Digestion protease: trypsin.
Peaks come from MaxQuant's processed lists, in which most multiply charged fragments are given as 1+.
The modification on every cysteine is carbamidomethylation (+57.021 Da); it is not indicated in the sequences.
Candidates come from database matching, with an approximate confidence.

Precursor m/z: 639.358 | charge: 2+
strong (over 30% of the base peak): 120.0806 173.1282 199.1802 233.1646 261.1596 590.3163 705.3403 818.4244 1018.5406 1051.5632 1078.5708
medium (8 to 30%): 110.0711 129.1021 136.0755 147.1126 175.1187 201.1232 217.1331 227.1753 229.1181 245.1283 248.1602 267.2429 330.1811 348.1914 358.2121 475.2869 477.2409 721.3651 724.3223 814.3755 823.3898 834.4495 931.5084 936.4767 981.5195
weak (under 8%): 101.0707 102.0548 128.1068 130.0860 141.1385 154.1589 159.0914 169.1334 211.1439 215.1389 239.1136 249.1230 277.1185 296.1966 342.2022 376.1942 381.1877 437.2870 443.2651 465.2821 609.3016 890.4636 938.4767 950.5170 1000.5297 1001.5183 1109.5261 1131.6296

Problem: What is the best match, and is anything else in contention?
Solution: FLSLLDNNITK
Est. probability: 99%

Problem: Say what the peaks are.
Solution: 120.0806 = imm. F | 129.1021 = y1-H2O | 130.0860 = y1-NH3 | 147.1126 = y1 | 233.1646 = a2 | 248.1602 = y2 | 261.1596 = b2 | 330.1811 = b3-H2O | 342.2022 = internal LLD | 348.1914 = b3 | 443.2651 = b4-H2O | 475.2869 = y4 | 1000.5297 = y9-NH3

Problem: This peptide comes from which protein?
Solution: U2 small nuclear ribonucleoprotein A' (LOC104239324, A0A1U7XZ35, Nicotiana sylvestris), residues 117 to 127; the same sequence is also encoded elsewhere (other genes: 1).

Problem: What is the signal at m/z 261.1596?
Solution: The peak at m/z 261.1596 comes from b2, that is, the first 2 residues (FL), charge 1+.

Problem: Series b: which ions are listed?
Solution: b2 and b3.

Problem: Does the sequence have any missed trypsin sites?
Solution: No missed cleavages.